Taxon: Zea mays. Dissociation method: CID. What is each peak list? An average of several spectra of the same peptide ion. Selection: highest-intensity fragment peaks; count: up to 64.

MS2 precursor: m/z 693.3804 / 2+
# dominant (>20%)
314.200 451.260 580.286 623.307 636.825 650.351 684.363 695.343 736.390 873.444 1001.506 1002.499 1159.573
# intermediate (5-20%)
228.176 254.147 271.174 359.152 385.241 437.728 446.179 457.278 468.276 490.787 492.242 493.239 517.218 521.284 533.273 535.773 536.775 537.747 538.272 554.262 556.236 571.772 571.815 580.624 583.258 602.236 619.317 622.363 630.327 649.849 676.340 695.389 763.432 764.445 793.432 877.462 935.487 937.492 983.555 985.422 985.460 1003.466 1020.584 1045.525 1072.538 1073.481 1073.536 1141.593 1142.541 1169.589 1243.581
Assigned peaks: 451.260 -> y3, 623.307 -> y5, 736.390 -> y6, 873.444 -> y7, 1001.506 -> y8, 1072.538 -> y9, 536.775 -> y9^2, 1159.573 -> y10, 580.286 -> y10^2, 636.825 -> y11^2, 314.200 -> b3, 385.241 -> b4, 650.351 -> b6, 763.432 -> b7, 935.487 -> b9, 492.242 -> y8-H2O^2, 1142.541 -> y10-NH3, 571.772 -> y10-NH3^2, 622.363 -> a6, 684.363 -> precursor-H2O^2, 764.445 -> b7+i, 1073.536 -> y9+i
Top candidate: ILSAQHLGDLYR, probability 99%
Formula: C62H100N18O18; Share of listed intensity explained: 57%; Cleavages seen: 8 of 11; Order not shown by the fragments: G8-D9, L10-R12